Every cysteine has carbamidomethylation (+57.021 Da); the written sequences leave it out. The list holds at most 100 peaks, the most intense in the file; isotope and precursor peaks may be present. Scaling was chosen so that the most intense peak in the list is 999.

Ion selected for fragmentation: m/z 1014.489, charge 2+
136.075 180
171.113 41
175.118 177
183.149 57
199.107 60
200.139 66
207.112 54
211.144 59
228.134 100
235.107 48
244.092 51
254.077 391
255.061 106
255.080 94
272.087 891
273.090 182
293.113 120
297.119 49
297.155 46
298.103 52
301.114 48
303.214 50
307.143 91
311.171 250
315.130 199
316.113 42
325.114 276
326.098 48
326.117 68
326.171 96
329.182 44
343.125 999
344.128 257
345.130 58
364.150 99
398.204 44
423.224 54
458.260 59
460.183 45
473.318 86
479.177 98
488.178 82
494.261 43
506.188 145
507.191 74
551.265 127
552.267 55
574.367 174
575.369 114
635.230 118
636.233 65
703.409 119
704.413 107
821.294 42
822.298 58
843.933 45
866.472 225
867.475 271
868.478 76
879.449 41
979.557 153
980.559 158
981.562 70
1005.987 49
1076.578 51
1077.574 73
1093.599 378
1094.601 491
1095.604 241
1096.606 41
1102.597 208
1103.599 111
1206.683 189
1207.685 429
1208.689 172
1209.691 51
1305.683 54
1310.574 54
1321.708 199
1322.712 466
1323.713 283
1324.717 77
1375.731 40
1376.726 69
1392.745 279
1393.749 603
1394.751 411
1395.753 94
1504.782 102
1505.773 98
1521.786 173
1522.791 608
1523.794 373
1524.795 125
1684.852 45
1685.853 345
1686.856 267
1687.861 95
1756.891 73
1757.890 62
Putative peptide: (+43.01)-NDAYEADINLYETGLKR (prob. 75%)
Precursor neutral mass: 2026.963 Da
Interpreted peaks: 136.075 imm. Y, 175.118 y1, 298.103 internal EAD-H2O, 303.214 y2, 316.113 internal EAD, 364.150 internal AYE, 473.318 y4, 479.177 internal DAYE, 574.367 y5, 575.369 y5 M+1, 703.409 y6, 704.413 y6 M+1, 866.472 y7, 979.557 y8, 980.559 y8 M+1, 981.562 y8 M+2, 1076.578 y9-NH3, 1093.599 y9, 1094.601 y9 M+1, 1095.604 y9 M+2, 1096.606 y9 M+3, 1206.683 y10, 1321.708 y11, 1375.731 y12-NH3, 1392.745 y12, 1521.786 y13, 1684.852 y14

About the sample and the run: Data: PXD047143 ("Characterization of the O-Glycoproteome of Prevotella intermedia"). Organism(s): Prevotella intermedia ATCC 25611 = DSM 20706. Sample conditions: strain: ATCC 25611. The peptides come from proteins digested with trypsin. Instrument: Orbitrap Fusion Lumos.